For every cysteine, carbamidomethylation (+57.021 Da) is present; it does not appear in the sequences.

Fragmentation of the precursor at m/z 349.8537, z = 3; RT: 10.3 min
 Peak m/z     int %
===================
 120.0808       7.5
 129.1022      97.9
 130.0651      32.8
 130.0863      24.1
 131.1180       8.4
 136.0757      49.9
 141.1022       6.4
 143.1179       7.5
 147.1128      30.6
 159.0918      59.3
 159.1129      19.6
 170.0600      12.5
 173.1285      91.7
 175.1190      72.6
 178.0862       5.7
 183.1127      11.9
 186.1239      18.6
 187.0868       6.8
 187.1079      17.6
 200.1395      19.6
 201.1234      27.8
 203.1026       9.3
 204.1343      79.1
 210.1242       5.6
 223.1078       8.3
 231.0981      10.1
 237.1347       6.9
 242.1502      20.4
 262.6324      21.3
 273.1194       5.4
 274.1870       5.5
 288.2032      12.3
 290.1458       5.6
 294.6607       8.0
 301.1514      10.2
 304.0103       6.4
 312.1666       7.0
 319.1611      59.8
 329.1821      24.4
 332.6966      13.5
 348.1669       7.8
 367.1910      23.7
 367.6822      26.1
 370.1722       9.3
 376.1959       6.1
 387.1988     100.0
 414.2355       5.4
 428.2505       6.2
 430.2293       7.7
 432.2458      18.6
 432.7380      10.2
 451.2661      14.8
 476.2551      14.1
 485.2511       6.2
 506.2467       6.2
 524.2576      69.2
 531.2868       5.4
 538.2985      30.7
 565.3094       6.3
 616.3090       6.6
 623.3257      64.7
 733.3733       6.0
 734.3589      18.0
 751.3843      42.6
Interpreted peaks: y1 147.11, y2 204.13, y3 319.16, y4 432.25, b2 200.14, b4 430.23, b5 616.31, y1-H2O 129.10, y1-NH3 130.09, y2-H2O 186.12, y2-NH3 187.11, y3-H2O 301.15, y4-H2O 414.24, b2-NH3 183.11, Imm-W 159.09
Putative peptide: AKTEWLDGK
Probability: 0.99
Other possibilities: none in contention
Mods: none
Molecular formula: C47H74N12O15
Error: -0.4 ppm
Share of listed intensity explained: 32%
Bonds covered: 6 of 8
Observed mass: 1046.539 Da
Peptide ends: one end was not made by the enzyme

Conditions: The sample comes from Homo sapiens. Single-cell label-free proteomics compared human oocytes at the germinal vesicle (immature) stage with metaphase II oocytes matured in vitro or in vivo, to describe protein changes during maturation and heterogeneity of in vitro matured oocytes. Several oocytes were often taken from the same donor. Protease: trypsin. Instrument used: Q Exactive HF. Fragmentation used: HCD.